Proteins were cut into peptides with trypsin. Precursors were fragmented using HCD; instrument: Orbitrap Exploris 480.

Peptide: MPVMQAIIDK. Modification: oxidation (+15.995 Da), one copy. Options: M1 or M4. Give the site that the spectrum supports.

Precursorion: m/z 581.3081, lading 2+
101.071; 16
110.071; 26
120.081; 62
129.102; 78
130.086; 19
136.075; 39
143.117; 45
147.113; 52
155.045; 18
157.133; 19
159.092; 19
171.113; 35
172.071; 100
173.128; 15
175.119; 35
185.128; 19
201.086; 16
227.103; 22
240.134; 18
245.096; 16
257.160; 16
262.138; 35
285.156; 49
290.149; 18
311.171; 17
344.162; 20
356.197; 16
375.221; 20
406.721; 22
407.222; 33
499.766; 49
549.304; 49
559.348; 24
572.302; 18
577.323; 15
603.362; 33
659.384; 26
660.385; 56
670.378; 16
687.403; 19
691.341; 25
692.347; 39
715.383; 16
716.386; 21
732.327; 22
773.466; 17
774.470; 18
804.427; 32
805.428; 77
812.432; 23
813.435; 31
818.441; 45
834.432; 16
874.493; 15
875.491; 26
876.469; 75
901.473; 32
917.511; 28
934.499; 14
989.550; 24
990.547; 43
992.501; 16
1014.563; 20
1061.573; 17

b3 at 344.162, y7 at 818.441 and y8 at 917.511 can be explained by M1 but not by M4. The modification sits at M1, so the peptide is M[Oxidation]PVMQAIIDK.

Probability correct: 90%
Matched peaks: y1-H2O = 129.102; y1 = 147.113; precursor-CH4SO++ = 549.304; y7 = 818.441; y2 = 262.138; y8 = 917.511; y5 = 559.348; y3 = 375.221; b3 = 344.162; y9 = 1014.563; y6 = 687.403; y1-NH3 = 130.086; precursor-H2O++ = 572.302; immonium Q = 101.071; b2 = 245.096; y6-NH3 = 670.378